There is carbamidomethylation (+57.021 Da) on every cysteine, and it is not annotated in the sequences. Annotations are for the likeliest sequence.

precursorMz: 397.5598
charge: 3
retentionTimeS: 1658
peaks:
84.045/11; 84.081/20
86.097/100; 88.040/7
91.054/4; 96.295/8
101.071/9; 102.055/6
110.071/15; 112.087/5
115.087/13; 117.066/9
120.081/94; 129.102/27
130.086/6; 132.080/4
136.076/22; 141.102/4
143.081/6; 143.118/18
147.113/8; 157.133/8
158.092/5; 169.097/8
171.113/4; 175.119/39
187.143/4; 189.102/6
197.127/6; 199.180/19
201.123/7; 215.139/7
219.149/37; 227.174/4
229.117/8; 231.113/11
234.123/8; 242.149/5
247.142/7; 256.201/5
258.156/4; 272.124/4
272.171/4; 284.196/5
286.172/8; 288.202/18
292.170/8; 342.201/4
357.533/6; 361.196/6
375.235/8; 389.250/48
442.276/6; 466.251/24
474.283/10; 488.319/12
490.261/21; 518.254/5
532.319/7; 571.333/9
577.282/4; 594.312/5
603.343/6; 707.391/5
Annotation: 175.119 [y1+] | 466.251 [y4+] | 594.312 [y5+] | 707.391 [y6+] | 143.081 [b2+] | 242.149 [b3+] | 158.092 [y1-NH3+] | 577.282 [y5-NH3+] | 115.087 [a2+] | 342.201 [int. VEL] | 84.045 [immonium E-H2O] | 86.097 [immonium L/I] | 101.071 [immonium Q] | 102.055 [immonium E] | 110.071 [immonium H] | 112.087 [immonium R-NH3]
Best candidate: AAVELIQPGHR (99%)
PTMs: none; Molecular formula: C52H87N17O15; Calculated mass: 1189.6568 Da; Precursor mass error: +0.7 ppm; Share of listed intensity explained: 31%; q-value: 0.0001; Protein's organism: Escherichia coli

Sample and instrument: The sample material stems from Escherichia coli. The protein sample was treated with trypsin for digestion. MS/MS on Q Exactive, fragmentation by HCD.